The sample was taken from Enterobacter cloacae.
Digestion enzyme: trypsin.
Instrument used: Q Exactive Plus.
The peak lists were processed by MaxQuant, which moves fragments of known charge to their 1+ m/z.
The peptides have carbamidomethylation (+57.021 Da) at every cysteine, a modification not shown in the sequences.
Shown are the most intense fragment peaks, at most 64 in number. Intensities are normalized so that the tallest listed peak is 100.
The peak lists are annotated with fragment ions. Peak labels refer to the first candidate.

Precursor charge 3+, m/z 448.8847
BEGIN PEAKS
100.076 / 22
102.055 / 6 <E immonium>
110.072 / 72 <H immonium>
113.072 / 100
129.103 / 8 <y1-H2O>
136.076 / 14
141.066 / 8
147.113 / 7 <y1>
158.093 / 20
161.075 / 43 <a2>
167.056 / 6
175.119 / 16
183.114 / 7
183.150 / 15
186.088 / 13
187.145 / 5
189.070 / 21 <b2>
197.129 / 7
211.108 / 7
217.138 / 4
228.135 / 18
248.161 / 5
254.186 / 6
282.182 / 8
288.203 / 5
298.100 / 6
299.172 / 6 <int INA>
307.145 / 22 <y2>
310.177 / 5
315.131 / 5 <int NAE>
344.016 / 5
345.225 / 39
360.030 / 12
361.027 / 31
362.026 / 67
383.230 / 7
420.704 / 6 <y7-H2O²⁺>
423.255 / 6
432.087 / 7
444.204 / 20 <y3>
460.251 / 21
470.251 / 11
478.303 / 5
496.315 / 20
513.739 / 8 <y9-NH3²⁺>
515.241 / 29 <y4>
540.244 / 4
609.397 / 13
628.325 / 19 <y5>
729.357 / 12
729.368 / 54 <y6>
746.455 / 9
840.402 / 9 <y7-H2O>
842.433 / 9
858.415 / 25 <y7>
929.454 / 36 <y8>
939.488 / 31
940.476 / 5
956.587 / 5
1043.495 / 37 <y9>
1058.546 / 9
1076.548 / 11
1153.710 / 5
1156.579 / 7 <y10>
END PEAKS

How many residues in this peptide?
A total of 12 residues.

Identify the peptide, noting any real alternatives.
GMINAETLAHCK (0.99)

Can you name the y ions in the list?
y1, y2, y3, y4, y5, y6, y7, y8, y9 and y10.

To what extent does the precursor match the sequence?
Theoretical m/z = 448.8848, thus error = -0.2 ppm.

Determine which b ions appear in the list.
b2.